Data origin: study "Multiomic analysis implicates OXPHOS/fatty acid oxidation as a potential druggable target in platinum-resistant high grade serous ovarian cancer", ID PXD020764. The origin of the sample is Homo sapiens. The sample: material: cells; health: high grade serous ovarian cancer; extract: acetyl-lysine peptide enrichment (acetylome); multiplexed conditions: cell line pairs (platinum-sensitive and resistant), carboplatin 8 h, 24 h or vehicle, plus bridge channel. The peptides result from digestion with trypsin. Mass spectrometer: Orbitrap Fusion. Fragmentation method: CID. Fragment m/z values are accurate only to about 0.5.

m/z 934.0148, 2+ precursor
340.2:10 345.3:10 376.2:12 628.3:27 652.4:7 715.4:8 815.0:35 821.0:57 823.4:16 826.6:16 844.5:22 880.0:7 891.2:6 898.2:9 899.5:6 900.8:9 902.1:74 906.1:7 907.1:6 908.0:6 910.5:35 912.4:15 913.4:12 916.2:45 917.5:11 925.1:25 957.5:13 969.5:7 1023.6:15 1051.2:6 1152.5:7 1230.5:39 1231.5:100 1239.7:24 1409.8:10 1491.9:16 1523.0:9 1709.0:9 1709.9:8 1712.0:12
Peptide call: (+229.16)-DLK(+42.01)SELSGNFEK(+229.16) [firm]
PTMs: a TMT 6/10/11-plex tag on the N-terminus, acetylation on K3 and a TMT 6/10/11-plex tag on K12
Elemental formula: C77[13C]8H137N17[15N]2O27
Theoretical neutral mass: 1866.0140 Da
Error: +0.5 ppm
Backbone bonds with an ion: 9 of 11
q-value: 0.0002
Protein match: Annexin A11 (ANXA11, P50995)
Species: Homo sapiens
Observed mass: 1866.015 Da
Stretches of unproven order: G8-N9, F10-E11
Annotation: b1+ (345.3), y1+ (376.2), b3+ (628.3), y3+ (652.4), b4+ (715.4), y5+ (823.4), b5-H2O+ (826.6), b5+ (844.5), y6+ (910.5), precursor-H2O++ (925.1), b6+ (957.5), y7+ (1023.6), y8+ (1152.5), y9+ (1239.7), y10+ (1409.8), b11+ (1491.9), y11+ (1523.0)